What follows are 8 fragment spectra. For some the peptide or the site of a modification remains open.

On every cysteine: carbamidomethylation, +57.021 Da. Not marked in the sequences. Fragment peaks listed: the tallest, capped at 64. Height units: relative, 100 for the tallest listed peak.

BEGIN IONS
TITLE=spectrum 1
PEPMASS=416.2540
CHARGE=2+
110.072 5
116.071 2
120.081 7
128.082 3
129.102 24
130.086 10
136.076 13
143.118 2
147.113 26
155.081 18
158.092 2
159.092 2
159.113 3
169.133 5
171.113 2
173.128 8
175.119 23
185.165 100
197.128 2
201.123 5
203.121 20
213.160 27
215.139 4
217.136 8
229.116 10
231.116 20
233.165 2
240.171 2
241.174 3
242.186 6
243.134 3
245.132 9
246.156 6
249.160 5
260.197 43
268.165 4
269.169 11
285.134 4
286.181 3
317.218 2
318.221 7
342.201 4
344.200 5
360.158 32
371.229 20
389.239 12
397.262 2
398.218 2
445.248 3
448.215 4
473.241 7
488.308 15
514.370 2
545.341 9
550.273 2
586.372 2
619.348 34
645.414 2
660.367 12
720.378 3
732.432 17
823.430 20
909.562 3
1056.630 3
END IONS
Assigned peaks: y1 +K (147.113); y2 +L (260.197); y3 +E (389.239); y4 +V (488.308); y5 +M (619.348); y6 +L (732.432); b2 +VL (213.160); b3 +M (344.200); y1-H2O (129.102); y1-NH3 (130.086); y2-H2O (242.186); y3-H2O (371.229); a2 (185.165); int. VE-CO (201.123); int. MV-CO (203.121); int. EL-CO (215.139); int. LM-CO (217.136); int. VE (229.116); int. MV (231.116); int. EL (243.134); int. LM (245.132); int. VEL (342.201); int. MVE (360.158); int. LMVE (473.241)
Leading candidate: VLMVELK
Est. probability: 0.55
Not ruled out: VIMVEIK, probability 0.35
The sequence fits with Ile and with Leu.

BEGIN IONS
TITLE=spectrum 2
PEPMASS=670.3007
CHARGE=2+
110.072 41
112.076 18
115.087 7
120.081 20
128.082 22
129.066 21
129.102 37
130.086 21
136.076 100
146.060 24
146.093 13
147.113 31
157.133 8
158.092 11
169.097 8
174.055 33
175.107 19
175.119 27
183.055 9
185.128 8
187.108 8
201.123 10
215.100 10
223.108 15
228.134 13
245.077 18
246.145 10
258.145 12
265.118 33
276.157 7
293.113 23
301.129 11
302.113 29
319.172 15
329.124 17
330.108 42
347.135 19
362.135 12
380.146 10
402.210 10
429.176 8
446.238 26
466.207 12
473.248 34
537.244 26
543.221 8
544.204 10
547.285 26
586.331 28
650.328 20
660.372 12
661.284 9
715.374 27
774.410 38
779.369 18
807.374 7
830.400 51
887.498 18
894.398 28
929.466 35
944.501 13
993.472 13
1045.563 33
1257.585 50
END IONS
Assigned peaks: -
Leading candidate: none found

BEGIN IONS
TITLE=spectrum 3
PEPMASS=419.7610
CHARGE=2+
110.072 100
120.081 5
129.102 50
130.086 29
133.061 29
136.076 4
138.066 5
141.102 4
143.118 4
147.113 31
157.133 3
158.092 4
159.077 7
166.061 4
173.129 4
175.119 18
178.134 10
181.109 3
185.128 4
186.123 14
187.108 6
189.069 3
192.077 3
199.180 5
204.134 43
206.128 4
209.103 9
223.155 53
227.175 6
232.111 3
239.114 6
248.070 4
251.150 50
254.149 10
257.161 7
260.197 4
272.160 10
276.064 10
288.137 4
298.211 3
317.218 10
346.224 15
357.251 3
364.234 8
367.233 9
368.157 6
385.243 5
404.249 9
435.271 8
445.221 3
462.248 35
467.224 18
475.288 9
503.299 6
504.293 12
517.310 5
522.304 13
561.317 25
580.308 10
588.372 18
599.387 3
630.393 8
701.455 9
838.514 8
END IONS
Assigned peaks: y1 +K (147.113); y2 +G (204.134); y3 +I (317.218); y4 +S (404.249); y5 +A (475.288); y6 +L (588.372); y7 +L (701.455); b2 +HL (251.150); b3 +L (364.234); b4 +A (435.271); b5 +S (522.304); y1-H2O (129.102); y1-NH3 (130.086); y2-H2O (186.123); y2-NH3 (187.108); b3-H2O (346.224); b5-H2O (504.293); a2 (223.155); precursor (838.514); int. LA-CO (157.133); int. AS (159.077); int. LA (185.128); int. LL-CO (199.180); int. LL (227.175); int. LAS-H2O (254.149); int. LAS (272.160); int. LLA (298.211); int. LLAS (385.243); Imm-H (110.072)
Leading candidate: HLLASIGK
Est. probability: 0.98
Not ruled out: none
Error: +0.2 ppm
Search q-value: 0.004
Residues the ladder does not order: none

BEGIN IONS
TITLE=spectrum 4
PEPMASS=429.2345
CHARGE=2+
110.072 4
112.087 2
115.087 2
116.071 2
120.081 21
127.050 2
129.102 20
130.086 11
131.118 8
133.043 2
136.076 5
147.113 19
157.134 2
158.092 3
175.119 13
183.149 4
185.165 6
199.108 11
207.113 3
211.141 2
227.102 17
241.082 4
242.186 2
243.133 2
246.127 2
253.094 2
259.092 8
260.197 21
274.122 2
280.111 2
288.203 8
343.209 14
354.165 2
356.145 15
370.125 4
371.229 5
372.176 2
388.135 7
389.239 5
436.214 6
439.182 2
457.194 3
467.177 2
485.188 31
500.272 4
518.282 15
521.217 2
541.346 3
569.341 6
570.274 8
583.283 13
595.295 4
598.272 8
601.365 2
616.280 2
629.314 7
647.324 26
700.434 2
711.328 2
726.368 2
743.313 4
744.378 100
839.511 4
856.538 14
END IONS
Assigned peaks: y1 +K (147.113); y2 +I (260.197); y3 +E (389.239); y4 +E (518.282); y5 +E (647.324); y6 +P (744.378); b2 +IP (211.141); b5 +EEE (598.272); y1-H2O (129.102); y1-NH3 (130.086); y2-H2O (242.186); y3-H2O (371.229); y4-H2O (500.272); y5-H2O (629.314); y6-H2O (726.368); a2 (183.149); a5 (570.274); int. PE-CO (199.108); int. PE (227.102); int. EE-H2O (241.082); int. EI (243.133); int. EE (259.092); int. EEI-H2O (354.165); int. PEE (356.145); int. EEE-H2O (370.125); int. EEI (372.176); int. EEE (388.135); int. PEEE (485.188)
Leading candidate: IPEEEIK
Est. probability: 0.95
Not ruled out: none
Error: +0.3 ppm
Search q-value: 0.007
Residues the ladder does not order: none

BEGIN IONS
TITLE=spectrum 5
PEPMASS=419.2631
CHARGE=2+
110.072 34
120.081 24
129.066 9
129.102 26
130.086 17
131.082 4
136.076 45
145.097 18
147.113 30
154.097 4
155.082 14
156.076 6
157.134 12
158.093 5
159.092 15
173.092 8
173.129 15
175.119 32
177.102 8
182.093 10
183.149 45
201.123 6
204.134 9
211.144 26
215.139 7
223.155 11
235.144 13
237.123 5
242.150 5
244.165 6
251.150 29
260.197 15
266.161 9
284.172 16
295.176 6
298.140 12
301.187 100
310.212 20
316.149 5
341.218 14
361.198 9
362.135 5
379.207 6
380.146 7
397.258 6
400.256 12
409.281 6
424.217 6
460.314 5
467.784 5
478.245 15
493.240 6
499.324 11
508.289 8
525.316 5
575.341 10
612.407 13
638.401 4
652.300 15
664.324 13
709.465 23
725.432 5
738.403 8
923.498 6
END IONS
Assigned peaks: y1 +K (147.113); y2 +G (204.134); y3 +P (301.187); y4 +V (400.256); y5 +V (499.324); y6 +L (612.407); y7 +P (709.465); b2 +GA (129.066); y1-H2O (129.102); y1-NH3 (130.086); int. PLV (310.212); int. PLVV (409.281)
Leading candidate: GAPLVVPGK
Est. probability: 0.99
Not ruled out: none
Error: -0.4 ppm
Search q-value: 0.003
Residues the ladder does not order: G1-A2

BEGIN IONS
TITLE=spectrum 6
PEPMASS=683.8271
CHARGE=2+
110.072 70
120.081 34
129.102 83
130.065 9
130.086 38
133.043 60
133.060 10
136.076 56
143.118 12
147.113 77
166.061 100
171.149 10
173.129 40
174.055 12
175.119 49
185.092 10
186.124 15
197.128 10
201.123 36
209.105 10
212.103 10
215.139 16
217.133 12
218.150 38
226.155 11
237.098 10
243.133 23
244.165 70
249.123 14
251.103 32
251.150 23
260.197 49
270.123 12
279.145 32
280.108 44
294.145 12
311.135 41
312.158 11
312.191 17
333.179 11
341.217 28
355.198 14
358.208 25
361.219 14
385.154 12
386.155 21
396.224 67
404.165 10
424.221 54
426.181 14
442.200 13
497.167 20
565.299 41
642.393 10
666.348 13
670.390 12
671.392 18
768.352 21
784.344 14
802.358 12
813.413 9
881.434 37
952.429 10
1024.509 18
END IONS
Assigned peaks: -
Leading candidate: no reliable match

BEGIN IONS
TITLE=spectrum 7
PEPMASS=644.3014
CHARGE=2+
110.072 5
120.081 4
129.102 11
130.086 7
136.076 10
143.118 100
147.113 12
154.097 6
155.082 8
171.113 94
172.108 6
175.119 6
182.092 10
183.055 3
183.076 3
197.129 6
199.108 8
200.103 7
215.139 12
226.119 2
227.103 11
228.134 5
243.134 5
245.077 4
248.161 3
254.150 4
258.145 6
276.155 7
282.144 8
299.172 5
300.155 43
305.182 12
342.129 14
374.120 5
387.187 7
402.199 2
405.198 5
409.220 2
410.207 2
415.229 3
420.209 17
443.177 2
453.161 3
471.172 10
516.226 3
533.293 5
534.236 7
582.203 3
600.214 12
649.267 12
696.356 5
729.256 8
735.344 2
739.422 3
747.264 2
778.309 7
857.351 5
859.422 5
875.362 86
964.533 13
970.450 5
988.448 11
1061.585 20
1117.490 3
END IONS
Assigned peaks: y1 +K (147.113); y2 +E (276.155); y3 +E (405.198); y4 +E (534.236); y9 (1117.490); b2 +GL (171.113); y1-H2O (129.102); y1-NH3 (130.086); y2-H2O (258.145); y3-H2O (387.187); y4-H2O (516.226); a2 (143.118); int. DEE (374.120); int. DEEP (471.172)
Leading candidate: GLLDEEPEEEK
Est. probability: 0.65
Not ruled out: GLLEDEPEEEK, probability 0.15
The peaks leave doubt about the order of one residue pair.

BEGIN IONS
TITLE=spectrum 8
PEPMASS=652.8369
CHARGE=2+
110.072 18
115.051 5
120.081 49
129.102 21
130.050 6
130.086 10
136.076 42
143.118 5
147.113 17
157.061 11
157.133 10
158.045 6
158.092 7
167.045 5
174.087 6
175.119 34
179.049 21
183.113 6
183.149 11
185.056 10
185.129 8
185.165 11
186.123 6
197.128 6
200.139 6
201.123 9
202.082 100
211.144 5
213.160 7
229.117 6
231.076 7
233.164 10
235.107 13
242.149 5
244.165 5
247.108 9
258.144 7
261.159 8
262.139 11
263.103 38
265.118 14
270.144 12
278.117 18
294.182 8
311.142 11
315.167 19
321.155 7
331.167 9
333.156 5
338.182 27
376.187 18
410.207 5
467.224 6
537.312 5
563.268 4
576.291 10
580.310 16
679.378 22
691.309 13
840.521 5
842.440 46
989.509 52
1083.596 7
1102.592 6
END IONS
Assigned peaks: -
Leading candidate: no confident match

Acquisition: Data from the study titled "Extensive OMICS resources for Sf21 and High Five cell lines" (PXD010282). Species listed for the study: Spodoptera frugiperda and Trichoplusia ni. For digestion, trypsin was used. Multiply charged fragments may be listed at their singly charged m/z, since the data were charge-deconvoluted.